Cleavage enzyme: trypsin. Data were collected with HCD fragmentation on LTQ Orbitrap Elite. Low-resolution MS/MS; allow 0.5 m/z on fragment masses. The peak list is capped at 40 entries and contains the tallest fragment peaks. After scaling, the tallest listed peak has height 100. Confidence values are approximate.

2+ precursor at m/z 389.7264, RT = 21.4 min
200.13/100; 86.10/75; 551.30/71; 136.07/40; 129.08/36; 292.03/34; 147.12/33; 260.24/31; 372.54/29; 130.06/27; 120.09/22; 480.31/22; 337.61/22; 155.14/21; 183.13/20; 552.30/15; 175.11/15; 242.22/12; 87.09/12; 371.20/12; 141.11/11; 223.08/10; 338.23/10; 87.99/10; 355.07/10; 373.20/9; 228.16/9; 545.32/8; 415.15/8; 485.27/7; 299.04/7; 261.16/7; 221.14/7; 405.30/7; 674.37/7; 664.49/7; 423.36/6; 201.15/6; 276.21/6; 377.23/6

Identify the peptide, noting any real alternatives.
NIAGYLK
Conf.: 99%

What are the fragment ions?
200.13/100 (a2); 86.10/75 (imm(L/I)); 551.30/71 (y5); 136.07/40 (imm(Y)); 129.08/36 (y1-18); 292.03/34 (unassigned); 147.12/33 (y1); 260.24/31 (y2); 372.54/29 (unassigned); 130.06/27 (unassigned); 120.09/22 (unassigned); 480.31/22 (y4); 337.61/22 (unassigned); 155.14/21 (unassigned); 183.13/20 (unassigned); 552.30/15 (y5 M+1); 175.11/15 (unassigned); 242.22/12 (y2-18); 87.09/12 (unassigned); 371.20/12 (unassigned); 141.11/11 (unassigned); 223.08/10 (unassigned); 338.23/10 (b4-18); 87.99/10 (unassigned); 355.07/10 (unassigned); 373.20/9 (unassigned); 228.16/9 (b2); 545.32/8 (unassigned); 415.15/8 (unassigned); 485.27/7 (unassigned); 299.04/7 (b3); 261.16/7 (unassigned); 221.14/7 (unassigned); 405.30/7 (y3-18); 674.37/7 (unassigned); 664.49/7 (y6); 423.36/6 (y3); 201.15/6 (unassigned); 276.21/6 (y5^2); 377.23/6 (unassigned)

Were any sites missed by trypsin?
No, none.

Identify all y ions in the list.
y1, y2, y3, y4, y5 and y6.

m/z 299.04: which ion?
m/z 299.04 is identified as b3, representing the first 3 residues (NIA), charge 1+.